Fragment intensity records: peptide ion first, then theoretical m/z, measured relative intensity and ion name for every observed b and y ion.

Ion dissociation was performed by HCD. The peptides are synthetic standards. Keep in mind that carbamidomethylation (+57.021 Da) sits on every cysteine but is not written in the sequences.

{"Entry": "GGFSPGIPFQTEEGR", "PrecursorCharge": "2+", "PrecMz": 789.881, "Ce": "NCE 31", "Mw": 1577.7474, "mz_values": [175.119, 232.140, 262.119, 349.151, 361.183, 446.203, 482.230, 490.226, 503.225, 538.772, 591.273, 615.809, 616.309, 659.325, 719.332, 866.400, 963.453, 1076.537, 1133.559, 1230.611, 1317.643], "intensity_values": [10, 30, 80, 80, 30, 10, 100, 20, 40, 20, 40, 160, 200, 20, 30, 30, 1000, 20, 60, 250, 20], "annotation": ["y1", "y2", "b3", "b4", "y3", "b5", "y8++", "y4", "b6", "y9++", "y5", "y11++", "b7", "y12++", "y6", "y7", "y8", "y9", "y10", "y11", "y12"]}

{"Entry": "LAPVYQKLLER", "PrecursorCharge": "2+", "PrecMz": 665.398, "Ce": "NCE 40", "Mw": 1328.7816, "mz_values": [175.119, 185.128, 282.181, 304.162, 417.246, 475.277, 524.811, 530.330, 573.338, 658.425, 786.483, 949.547, 1048.615, 1145.668], "intensity_values": [1000, 140, 80, 90, 140, 130, 50, 240, 230, 410, 300, 860, 250, 220], "annotation": ["y1", "b2", "b3", "y2", "y3", "y7++", "y8++", "y4", "y9++", "y5", "y6", "y7", "y8", "y9"]}

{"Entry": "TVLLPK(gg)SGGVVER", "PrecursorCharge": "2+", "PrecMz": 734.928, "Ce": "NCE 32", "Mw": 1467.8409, "mz_values": [175.119, 201.123, 314.207, 403.230, 427.292, 473.259, 521.786, 578.328, 616.341, 703.373, 945.511, 1042.564, 1155.648, 1268.732], "intensity_values": [40, 410, 380, 10, 20, 20, 810, 130, 60, 150, 60, 1000, 150, 70], "annotation": ["y1", "b2", "b3", "y3", "b4", "y8++", "y9++", "y10++", "y6", "y7", "y8", "y9", "y10", "y11"]}

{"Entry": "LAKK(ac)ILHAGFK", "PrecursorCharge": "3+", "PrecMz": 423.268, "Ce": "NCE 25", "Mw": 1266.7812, "mz_values": [147.113, 185.128, 280.153, 294.181, 298.710, 336.695, 351.203, 393.237, 422.240, 423.782, 459.300, 478.290, 483.329, 487.811, 542.337, 559.299, 561.345, 577.856, 596.413, 672.383, 709.497, 785.467, 955.572], "intensity_values": [110, 190, 130, 30, 20, 50, 70, 20, 250, 120, 50, 360, 60, 100, 1000, 220, 120, 970, 100, 130, 30, 130, 140], "annotation": ["y1", "b2", "y5++", "y2", "b5++", "y6++", "y3", "y7++", "y4", "b7++", "b8++", "y8++", "b4", "b9++", "y9++", "y5", "b10++", "y10++", "b5", "y6", "b6", "y7", "y8"]}

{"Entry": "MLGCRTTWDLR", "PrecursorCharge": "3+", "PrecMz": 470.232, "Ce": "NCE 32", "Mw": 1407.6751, "mz_values": [175.119, 245.132, 288.203, 403.230, 582.783, 589.309, 639.325, 690.357, 791.405], "intensity_values": [100, 50, 1000, 20, 670, 30, 410, 20, 30], "annotation": ["y1", "b2", "y2", "y3", "y9++", "y4", "y10++", "y5", "y6"]}

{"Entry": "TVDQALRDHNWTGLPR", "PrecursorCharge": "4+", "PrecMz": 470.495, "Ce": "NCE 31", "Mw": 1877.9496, "mz_values": [175.119, 201.123, 272.172, 316.150, 365.206, 385.256, 442.277, 479.257, 490.757, 518.762, 521.943, 543.325, 548.270, 560.285, 575.784, 593.308, 626.321, 628.330, 682.863, 718.381, 729.404, 782.411, 839.924, 843.447, 899.458, 980.506], "intensity_values": [90, 270, 190, 20, 20, 50, 860, 20, 40, 30, 80, 1000, 30, 600, 70, 170, 90, 20, 160, 460, 350, 130, 120, 140, 20, 30], "annotation": ["y1", "b2", "y2", "b3", "y6++", "y3", "y4", "y12+++", "y8++", "b9++", "y13+++", "y5", "y9++", "y14+++", "b10++", "y15+++", "y10++", "b6", "y11++", "y12++", "y6", "y13++", "y14++", "y7", "b8", "y8"]}

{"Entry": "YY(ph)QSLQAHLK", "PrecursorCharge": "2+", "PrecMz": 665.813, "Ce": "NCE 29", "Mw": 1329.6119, "mz_values": [147.113, 260.197, 397.256, 407.100, 462.767, 468.293, 535.159, 536.218, 584.282, 592.760, 596.352, 622.191, 709.436, 735.275, 796.468, 863.333, 924.526, 934.371, 1071.430, 1167.556, 1184.514], "intensity_values": [160, 180, 230, 1000, 50, 350, 360, 120, 280, 50, 410, 160, 300, 60, 870, 30, 800, 70, 130, 260, 120], "annotation": ["y1", "y2", "y3", "b2", "y8++", "y4", "b3", "b8++", "y9++", "b9++", "y5", "b4", "y6", "b5", "y7", "b6", "y8", "b7", "b8", "y9", "b9"]}

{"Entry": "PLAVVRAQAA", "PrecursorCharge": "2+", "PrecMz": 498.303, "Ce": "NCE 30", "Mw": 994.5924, "mz_values": [161.092, 211.144, 282.181, 381.250, 418.261, 453.780, 516.289, 615.357, 636.419, 714.426, 785.463, 835.515, 898.547, 906.552], "intensity_values": [30, 350, 210, 40, 80, 50, 50, 220, 10, 240, 1000, 30, 300, 10], "annotation": ["y2", "b2", "b3", "b4", "b8++", "b9++", "y5", "y6", "b6", "y7", "y8", "b8", "y9", "b9"]}